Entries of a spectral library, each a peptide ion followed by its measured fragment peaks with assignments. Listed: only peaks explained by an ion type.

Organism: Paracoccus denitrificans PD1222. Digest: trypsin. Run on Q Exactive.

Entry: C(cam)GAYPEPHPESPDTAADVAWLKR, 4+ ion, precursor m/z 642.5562
[
190.065	78 (a2)
199.108	148 (int PE-CO)
218.060	350 (b2)
227.103	150 (int PE)
235.118	214 (int PH)
286.140	32 (int ADV)
289.097	999 (b3)
301.693	34 (y4^2)
314.135	85 (int PES)
337.211	94 (y5^2)
386.744	119 (y6^2)
416.299	133 (y3)
424.165	141 (a4)
444.255	56 (y7^2)
452.162	137 (b4)
461.213	132 (int PEPH)
479.776	90 (y8^2)
602.378	320 (y4)
671.858	79 (y12^2)
673.414	469 (y5)
678.255	33 (b6)
706.019	77 (y19^3)
706.357	142 (y19^3 M+1)
715.377	63 (y13^2)
772.485	207 (y6)
828.424	241 (y15^2)
887.511	263 (y7)
958.545	231 (y8)
1029.585	32 (y9)
1058.526	31 (y19^2)
]
Probability correct: 99%

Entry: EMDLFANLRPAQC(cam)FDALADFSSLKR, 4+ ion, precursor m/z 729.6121
[
201.124	262 (int SL)
229.118	138 (int DL)
233.096	316 (a2)
243.080	246 (b2-H2O)
358.108	428 (b3-H2O)
369.217	120 (y6^2)
376.118	165 (b3)
423.133	109 (int C(cam)FD)
426.734	49 (y7^2)
455.273	70 (int ANLR)
462.251	50 (y8^2)
471.192	268 (b4-H2O)
503.330	128 (y4)
554.313	62 (y10^2)
590.364	295 (y5)
719.283	146 (int PAQC(cam)FD)
737.434	308 (y6)
760.721	49 (y20^3)
765.389	174 (y13^2)
809.743	123 (y21^3)
852.456	505 (y7)
905.478	113 (y8-H2O)
923.497	999 (y8)
1036.575	272 (y9)
1107.606	132 (y10)
1140.587	53 (y20^2)
1222.647	215 (y11)
]
Probability correct: 99%

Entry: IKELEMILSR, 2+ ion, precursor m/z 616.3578
[
86.097	311 (immonium L/I)
175.119	86 (y1)
225.160	40 (b2-NH3)
240.134	87 (int KE-H2O)
242.186	250 (b2)
258.146	25 (int KE)
262.151	58 (y2)
353.217	45 (b3-H2O)
358.209	22 (y3-NH3)
371.229	224 (b3)
372.177	22 (int ELE)
375.236	87 (y3)
484.314	25 (b4)
488.320	98 (y4)
551.306	46 (y9-NH3^2)
559.816	382 (y9^2)
619.361	205 (y5)
744.397	20 (b6)
748.403	301 (y6)
861.486	428 (y7)
972.522	80 (y8-H2O)
990.529	999 (y8)
1118.626	51 (y9)
]
Probability correct: 99%

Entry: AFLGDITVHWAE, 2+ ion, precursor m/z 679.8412
[
102.056	88 (immonium E)
110.072	136 (immonium H)
120.081	783 (immonium F)
143.118	36 (int LG-CO)
148.061	80 (y1)
159.092	72 (immonium W)
171.113	65 (int LG)
191.118	999 (a2)
201.124	32 (int TV)
219.113	800 (b2)
229.119	43 (int DI)
233.165	79 (int FL-CO)
237.135	46 (int VH)
258.123	35 (int WA)
261.160	53 (int FL)
286.140	180 (int LGD)
296.151	50 (int HW-CO)
324.146	157 (int HW)
332.196	72 (b3)
338.182	98 (int TVH)
405.179	45 (y3)
504.247	35 (b5)
542.237	292 (y4)
641.306	36 (y5)
742.354	117 (y6)
855.437	49 (y7)
856.436	52 (y7 M+1)
1027.485	221 (y9)
]
Probability correct: 99%